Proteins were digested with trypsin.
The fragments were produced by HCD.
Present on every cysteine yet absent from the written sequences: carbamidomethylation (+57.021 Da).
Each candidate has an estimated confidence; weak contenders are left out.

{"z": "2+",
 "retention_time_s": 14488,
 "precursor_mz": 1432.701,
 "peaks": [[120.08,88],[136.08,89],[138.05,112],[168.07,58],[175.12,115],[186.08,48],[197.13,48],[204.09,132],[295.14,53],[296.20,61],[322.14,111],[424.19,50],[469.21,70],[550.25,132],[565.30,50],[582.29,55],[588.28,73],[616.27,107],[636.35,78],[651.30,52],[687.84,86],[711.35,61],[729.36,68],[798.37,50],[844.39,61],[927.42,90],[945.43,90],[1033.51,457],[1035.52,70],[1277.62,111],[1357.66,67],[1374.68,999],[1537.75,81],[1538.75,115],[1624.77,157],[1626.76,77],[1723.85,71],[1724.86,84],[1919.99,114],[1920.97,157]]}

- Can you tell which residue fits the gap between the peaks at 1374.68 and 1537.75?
  The gap equals 163.07 and corresponds to tyrosine (Y), which has a residue mass of 163.06.

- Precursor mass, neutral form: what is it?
  From (m/z − 1.00728) × 2 we get 2863.387 Da.

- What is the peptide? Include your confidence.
  1. FFTGYLDTPVVSYPPFPGNEANYLR: very high

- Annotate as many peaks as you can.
  y12 = 1374.68 | y9 = 1033.51 | y14 = 1624.77 | y1 = 175.12 | y13 13C = 1538.75 | int. TGY = 322.14 | y11 = 1277.62 | b5 = 616.27 | b8-18 = 927.42 | b8 = 945.43 | imm. Y = 136.08 | imm. F = 120.08 | y12(2+) = 687.84 | y15 13C = 1724.86 | y13 = 1537.75 | y5 = 636.35 | a5 = 588.28 | y15 = 1723.85 | int. FTGY = 469.21 | b6 = 729.36 | y12-17 = 1357.66 | b6-18 = 711.35 | b7 = 844.39 | int. PVV = 296.20 | b2 = 295.14 | y4 = 565.30 | int. PV = 197.13

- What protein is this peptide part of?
  Radial spoke head protein 6 homolog A (RSPH6A, Q9H0K4), residues 458 to 482.